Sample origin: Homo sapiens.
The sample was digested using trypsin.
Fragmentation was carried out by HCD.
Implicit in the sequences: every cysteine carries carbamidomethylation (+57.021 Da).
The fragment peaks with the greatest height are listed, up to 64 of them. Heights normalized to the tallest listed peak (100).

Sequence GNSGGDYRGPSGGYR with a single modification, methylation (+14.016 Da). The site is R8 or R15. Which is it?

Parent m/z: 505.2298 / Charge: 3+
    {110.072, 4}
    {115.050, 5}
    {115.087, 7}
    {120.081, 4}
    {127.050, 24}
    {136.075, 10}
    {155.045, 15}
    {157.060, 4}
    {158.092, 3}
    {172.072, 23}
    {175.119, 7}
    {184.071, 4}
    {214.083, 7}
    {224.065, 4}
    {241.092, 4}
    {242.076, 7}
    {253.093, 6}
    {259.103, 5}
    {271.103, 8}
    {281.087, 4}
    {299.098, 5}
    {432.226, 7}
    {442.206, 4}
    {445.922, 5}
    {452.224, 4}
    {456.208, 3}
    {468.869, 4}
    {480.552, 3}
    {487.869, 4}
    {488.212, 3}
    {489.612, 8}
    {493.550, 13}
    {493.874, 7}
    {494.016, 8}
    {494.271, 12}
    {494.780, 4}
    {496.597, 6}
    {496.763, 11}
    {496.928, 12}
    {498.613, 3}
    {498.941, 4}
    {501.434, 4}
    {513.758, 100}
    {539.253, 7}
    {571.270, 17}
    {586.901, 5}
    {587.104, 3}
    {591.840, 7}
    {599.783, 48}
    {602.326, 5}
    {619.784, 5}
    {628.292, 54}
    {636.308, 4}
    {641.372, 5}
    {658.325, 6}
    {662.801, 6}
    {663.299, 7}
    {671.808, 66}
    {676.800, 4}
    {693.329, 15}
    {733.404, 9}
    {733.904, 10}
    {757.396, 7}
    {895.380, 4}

Site assignment: R8 (GNSGGDYR[Methyl]GPSGGYR). The assignment to R8 agrees with y(1) at 175.119, y(5) at 539.253 and y(7) at 693.329, while the assignment to R15 does not.

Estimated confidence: 99%
Fragment assignments:
y(9)^2+: 513.758
y(13)^2+: 671.808
y(12)^2+: 628.292
y(11)^2+: 599.783
b(2): 172.072
y(10)^2+: 571.270
y(7): 693.329
b(2)-NH3: 155.045
imm(Y): 136.075
y(5): 539.253
y(1): 175.119
b(3)-NH3: 242.076
y(8)^2+: 432.226
y(13)-NH3^2+: 663.299
y(13)-H2O^2+: 662.801
b(3): 259.103
internal GG: 115.050
b(4)-NH3: 299.098
y(12)-NH3^2+: 619.784
y(4): 452.224
b(3)-H2O: 241.092
y(6): 636.308
b(10)^2+: 488.212
y(1)-NH3: 158.092